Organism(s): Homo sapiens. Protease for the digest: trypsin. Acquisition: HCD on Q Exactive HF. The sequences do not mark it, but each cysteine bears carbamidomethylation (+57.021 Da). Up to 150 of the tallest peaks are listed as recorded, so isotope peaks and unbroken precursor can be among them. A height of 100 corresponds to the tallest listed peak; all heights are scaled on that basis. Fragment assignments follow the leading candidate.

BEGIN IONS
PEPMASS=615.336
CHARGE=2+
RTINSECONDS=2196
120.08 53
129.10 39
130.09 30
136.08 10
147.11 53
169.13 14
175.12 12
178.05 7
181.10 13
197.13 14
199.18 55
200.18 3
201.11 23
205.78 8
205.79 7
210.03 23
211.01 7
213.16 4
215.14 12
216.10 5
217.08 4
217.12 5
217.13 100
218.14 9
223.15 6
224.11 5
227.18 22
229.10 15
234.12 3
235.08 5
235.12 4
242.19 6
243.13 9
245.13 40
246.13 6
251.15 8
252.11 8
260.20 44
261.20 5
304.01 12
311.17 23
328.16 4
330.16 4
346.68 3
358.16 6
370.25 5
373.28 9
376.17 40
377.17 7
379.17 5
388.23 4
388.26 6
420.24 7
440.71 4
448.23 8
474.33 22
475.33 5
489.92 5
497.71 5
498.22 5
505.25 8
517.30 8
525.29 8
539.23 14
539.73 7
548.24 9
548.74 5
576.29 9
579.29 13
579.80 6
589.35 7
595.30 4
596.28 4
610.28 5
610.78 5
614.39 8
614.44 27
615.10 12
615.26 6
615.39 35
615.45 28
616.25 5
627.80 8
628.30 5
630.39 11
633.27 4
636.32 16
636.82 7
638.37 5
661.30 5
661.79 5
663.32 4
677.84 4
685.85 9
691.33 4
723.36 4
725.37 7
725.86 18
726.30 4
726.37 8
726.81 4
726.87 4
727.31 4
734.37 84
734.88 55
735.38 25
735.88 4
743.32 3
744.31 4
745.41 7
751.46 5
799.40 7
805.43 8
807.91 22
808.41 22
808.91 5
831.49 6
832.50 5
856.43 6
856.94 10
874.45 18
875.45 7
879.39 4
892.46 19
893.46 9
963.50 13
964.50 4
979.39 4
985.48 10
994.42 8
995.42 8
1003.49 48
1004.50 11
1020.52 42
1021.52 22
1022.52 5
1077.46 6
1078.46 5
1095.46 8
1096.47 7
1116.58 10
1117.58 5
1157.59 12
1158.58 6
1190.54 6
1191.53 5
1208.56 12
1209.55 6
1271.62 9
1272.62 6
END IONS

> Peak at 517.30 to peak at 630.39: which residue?
The observed gap, 113.09, agrees with the residue mass of leucine or isoleucine (L/I), 113.08.

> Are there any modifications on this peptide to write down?
No, none.

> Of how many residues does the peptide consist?
10 residues.

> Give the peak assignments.
147.11 is y1, 260.20 is y2, 388.26 is y3, 517.30 is y4, 630.39 is y5, 745.41 is y6, 874.45 is y7, 1003.49 is y8, 1116.58 is y9, 227.18 is b2, 129.10 is y1-H2O, 130.09 is y1-NH3, 242.19 is y2-H2O, 370.25 is y3-H2O, 856.43 is y7-H2O, 985.48 is y8-H2O, 199.18 is a2, 358.16 is int. EDL, 200.18 is a2 M+1, 261.20 is y2 M+1, 875.45 is y7 M+1, 1004.50 is y8 M+1, 1117.58 is y9 M+1

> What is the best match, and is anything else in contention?
#1 ILEEDLEQIK	0.99
Another precursor seems to contribute: MPFPVNHGASSEDTLLK, 3+, precursor 614.97. Ions: 229.10 is b2, 373.28 is y3, 376.17 is b3, 474.33 is y4, 589.35 is y5, 805.43 is y7, 892.46 is y8, 963.50 is y9, 1020.52 is y10, 1157.59 is y11, 1271.62 is y12